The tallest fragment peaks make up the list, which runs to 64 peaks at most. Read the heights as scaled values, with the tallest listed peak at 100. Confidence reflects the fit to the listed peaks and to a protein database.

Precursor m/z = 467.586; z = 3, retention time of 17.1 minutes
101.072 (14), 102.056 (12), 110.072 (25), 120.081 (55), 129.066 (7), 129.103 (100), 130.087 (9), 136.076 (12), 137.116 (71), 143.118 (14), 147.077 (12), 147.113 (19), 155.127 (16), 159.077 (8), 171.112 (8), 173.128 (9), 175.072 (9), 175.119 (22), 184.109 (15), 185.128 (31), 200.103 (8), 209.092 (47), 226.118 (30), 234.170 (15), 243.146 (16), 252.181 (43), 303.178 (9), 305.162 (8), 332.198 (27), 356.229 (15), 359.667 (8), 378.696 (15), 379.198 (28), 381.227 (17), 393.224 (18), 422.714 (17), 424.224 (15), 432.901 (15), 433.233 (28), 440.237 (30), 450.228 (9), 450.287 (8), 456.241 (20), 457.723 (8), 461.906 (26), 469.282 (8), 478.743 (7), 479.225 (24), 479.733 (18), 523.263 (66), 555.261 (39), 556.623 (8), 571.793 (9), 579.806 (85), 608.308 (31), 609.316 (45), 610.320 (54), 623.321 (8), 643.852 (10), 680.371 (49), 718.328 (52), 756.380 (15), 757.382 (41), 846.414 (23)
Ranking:
1. NKLAQKYDHQR (prob. 0.99)
Modifications: none | Calculated mass: 1399.7320 Da | Matched intensity: 33% | Bonds covered: 9 of 10 | Organism: Homo sapiens | Observed mass: 1399.736 Da | Order not fixed by the main ion series: A4-Q5
Annotated peaks: 101.072 is immonium Q, 110.072 is immonium H, 136.076 is immonium Y, 175.119 is y1, 226.118 is b2-NH3, 243.146 is b2, 303.178 is y2, 356.229 is b3, 359.667 is y5++, 440.237 is y3, 461.906 is p-NH3+++, 478.743 is y7-H2O++, 479.225 is y7-NH3++, 523.263 is y8++, 555.261 is y4, 579.806 is y9++, 643.852 is y10++, 718.328 is y5, 846.414 is y6

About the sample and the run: Organism(s): Homo sapiens. Conditions of this sample: material: prostate tissue, FFPE radical prostatectomy; extract: whole cell protein extract, FASP digest; method: super-SILAC spike-in, SAX fractionation, Q Exactive. The peptides result from digestion with trypsin. Fragmentation = HCD.